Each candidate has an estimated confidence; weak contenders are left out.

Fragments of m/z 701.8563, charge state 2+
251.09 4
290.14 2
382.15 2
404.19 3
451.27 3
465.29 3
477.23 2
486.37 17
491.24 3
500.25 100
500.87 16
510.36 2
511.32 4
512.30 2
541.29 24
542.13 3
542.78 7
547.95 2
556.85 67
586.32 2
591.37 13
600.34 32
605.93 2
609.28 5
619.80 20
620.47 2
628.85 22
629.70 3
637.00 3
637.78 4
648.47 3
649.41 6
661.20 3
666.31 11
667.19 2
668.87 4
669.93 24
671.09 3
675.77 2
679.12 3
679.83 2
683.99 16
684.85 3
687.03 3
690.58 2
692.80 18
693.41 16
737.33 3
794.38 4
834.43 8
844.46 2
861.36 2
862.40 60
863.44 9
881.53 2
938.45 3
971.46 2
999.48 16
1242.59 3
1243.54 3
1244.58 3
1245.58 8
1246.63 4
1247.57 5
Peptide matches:
1) (tmtpro)-C(cam)GSGPVHISGQ (0.99)
Modified residues: a TMTpro tag on the N-terminus and carbamidomethylation on C1
Chemical formula: C52[13C]7H96N16[15N]2O19S
Precursor error: -1.1 ppm
Matched intensity: 67%
Bond coverage: 8 of 10
Species: Homo sapiens
Termini: one end was not made by the enzyme
Identified fragments: 404.19 y4, 541.29 y5 +H, 737.33 y7 +PV, 794.38 y8 +G, 938.45 y10 +GS, 465.29 b1 +(tmtpro)-C(cam), 609.28 b3 +GS, 666.31 b4 +G, 862.40 b6 +PV, 999.48 b7 +H, 500.25 b7^2, 556.85 b8^2 +I, 600.34 b9^2 +S, 628.85 b10^2 +G, 844.46 b6-H2O, 619.80 b10-H2O^2, 834.43 a6, 971.46 a7, 591.37 b3-H2O or b9-H2O^2, 692.80 precursor-H2O^2, 542.13 y5 iso1, 667.19 b4 iso1

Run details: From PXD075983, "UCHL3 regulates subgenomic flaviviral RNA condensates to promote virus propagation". Organism(s): Homo sapiens. Sample conditions: strain: HEK293; material: streptavidin pulldown of cell lysate; extract: biotinylated proteins (BASU proximity labelling, streptavidin enrichment); mixed conditions: ZIKV sfRNA-BoxB or control RNA motif, Zika virus or mock infection. Protein cleavage by trypsin. Instrument: Q Exactive HF, CID. Low-resolution MS/MS; allow 0.5 m/z on fragment masses.